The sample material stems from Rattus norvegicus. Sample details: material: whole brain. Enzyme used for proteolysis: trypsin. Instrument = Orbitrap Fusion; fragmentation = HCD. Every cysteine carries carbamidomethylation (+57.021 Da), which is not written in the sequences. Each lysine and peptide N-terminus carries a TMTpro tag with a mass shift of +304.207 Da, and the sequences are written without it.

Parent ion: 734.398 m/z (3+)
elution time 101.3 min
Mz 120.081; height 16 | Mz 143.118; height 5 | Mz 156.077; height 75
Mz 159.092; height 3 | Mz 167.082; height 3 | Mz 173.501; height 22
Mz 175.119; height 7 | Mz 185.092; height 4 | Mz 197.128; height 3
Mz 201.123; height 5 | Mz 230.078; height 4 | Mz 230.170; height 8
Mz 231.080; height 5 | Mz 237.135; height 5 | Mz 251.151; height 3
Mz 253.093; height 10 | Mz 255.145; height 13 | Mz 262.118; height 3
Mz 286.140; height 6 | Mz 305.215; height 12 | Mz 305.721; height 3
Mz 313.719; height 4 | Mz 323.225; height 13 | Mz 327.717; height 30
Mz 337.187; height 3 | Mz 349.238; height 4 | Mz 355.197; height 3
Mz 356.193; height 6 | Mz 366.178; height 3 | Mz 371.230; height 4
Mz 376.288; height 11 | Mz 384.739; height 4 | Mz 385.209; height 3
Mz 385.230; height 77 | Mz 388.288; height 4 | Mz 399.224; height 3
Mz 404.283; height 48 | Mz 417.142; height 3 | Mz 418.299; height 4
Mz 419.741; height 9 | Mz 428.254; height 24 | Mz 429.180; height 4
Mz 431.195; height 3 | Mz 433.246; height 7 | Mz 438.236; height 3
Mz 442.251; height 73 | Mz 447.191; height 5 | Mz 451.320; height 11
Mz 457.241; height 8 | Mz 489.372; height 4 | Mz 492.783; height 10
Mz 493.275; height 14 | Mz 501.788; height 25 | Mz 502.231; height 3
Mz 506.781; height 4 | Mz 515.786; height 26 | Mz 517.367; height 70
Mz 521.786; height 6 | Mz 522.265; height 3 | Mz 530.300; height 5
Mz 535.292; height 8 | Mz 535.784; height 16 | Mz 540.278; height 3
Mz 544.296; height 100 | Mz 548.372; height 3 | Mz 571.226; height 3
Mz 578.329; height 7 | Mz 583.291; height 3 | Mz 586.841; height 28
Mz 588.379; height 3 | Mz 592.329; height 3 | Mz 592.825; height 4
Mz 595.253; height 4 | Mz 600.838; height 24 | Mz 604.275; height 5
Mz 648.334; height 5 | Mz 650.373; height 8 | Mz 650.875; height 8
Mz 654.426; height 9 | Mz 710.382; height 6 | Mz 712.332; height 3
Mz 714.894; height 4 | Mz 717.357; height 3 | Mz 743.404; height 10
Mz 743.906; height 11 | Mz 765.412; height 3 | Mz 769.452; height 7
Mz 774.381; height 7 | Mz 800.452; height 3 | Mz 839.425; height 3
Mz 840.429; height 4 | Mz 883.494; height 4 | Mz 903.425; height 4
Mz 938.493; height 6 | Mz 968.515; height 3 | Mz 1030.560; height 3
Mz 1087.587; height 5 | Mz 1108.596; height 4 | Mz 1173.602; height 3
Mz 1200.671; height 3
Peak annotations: 175.119 = y1 +R; 717.357 = y12²⁺; 774.381 = y13²⁺ +N; 404.283 = b1 +V; 517.367 = b2 +I; 654.426 = b3 +H; 327.717 = b3²⁺; 384.739 = b4²⁺ +N; 428.254 = b5²⁺ +S; 255.145 = y2-NH3; 419.741 = b5-NH3²⁺; 376.288 = a1; 489.372 = a2; 305.215 = tag ion
Likeliest peptide: VIHNSM(ox)CIAEIDLIPR - leaning, 80%; none of these - doubtful, 20%